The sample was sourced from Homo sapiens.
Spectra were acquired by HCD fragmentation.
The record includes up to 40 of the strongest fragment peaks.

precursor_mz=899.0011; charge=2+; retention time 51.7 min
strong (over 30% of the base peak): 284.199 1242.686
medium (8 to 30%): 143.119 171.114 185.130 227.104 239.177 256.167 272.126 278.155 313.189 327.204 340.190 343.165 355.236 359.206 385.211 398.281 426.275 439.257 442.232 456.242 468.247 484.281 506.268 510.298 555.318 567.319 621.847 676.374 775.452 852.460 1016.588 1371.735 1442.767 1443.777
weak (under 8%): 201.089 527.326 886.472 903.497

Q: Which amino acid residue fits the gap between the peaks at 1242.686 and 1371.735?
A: Spacing 129.049 -> glutamate (E), residue mass 129.043.

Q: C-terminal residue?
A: Lysine, K.

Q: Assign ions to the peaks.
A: 278.16: y2+, 506.27: y4+, 676.37: y6+, 903.50: y8+, 1016.59: y9+, 1242.69: y11+, 621.85: y11++, 1371.74: y12+, 1442.77: y13+, 171.11: b2+, 284.20: b3+, 355.24: b4+, 426.28: b5+, 555.32: b6+, 886.47: y8-NH3+, 143.12: a2+, 398.28: a5+, 527.33: a6+, 185.13: int(LA), 201.09: int(AE), 227.10: int(EP), 256.17: int(LAA), 272.13: int(AAE), 340.19: int(PEL), 385.21: int(LAAE), 468.25: int(PELQ), 567.32: int(PELQV), 1443.78: y13+ isotope

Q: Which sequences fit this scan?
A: AVLAAEPELQVGIDIMK
Match confidence: confident

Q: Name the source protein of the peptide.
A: L-aminoadipate-semialdehyde dehydrogenase-phosphopantetheinyl transferase (AASDHPPT, Q9NRN7), residues 116 to 132.

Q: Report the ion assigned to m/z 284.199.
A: m/z 284.199: b3+, the first 3 residues (AVL), charge 1+.

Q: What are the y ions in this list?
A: y2, y4, y6, y8, y9, y11, y12 and y13.